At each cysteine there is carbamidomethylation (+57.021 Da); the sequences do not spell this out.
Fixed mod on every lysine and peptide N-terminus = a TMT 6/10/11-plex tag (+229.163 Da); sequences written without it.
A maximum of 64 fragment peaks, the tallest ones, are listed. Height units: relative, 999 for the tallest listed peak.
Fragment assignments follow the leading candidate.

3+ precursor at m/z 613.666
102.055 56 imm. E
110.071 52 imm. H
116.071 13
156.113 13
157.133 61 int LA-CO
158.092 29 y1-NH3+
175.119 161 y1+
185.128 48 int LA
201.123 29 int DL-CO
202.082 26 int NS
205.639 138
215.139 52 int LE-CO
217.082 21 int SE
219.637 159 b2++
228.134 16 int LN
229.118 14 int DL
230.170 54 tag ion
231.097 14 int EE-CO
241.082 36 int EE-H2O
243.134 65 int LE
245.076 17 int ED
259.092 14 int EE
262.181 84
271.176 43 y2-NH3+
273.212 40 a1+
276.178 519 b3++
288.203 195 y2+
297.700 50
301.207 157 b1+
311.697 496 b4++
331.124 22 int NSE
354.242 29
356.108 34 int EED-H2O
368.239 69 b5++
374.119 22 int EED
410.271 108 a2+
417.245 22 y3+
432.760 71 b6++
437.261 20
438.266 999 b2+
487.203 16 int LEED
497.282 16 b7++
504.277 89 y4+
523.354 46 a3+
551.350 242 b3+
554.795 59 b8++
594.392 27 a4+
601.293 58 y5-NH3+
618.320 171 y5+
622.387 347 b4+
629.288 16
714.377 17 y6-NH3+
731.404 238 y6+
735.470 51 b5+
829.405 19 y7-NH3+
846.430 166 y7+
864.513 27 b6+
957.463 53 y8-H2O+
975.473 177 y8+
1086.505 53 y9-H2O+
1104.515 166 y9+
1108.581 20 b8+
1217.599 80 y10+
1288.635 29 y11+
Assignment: AHLALEEDLNSEIR
How sure: 0.99
Formula: C76[13C]4H132N21[15N]O27
Monoisotopic mass: 1837.9737 Da
Share of listed intensity explained: 94%
Observed mass: 1837.976 Da
Stretches of unproven order: none

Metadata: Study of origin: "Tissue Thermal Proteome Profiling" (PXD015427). Species sampled: Rattus norvegicus. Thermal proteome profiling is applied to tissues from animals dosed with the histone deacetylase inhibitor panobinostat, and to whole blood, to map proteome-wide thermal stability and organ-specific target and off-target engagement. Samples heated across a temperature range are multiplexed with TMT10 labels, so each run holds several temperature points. Protein cleavage by trypsin. MS instrument: Q Exactive | fragmentation: HCD.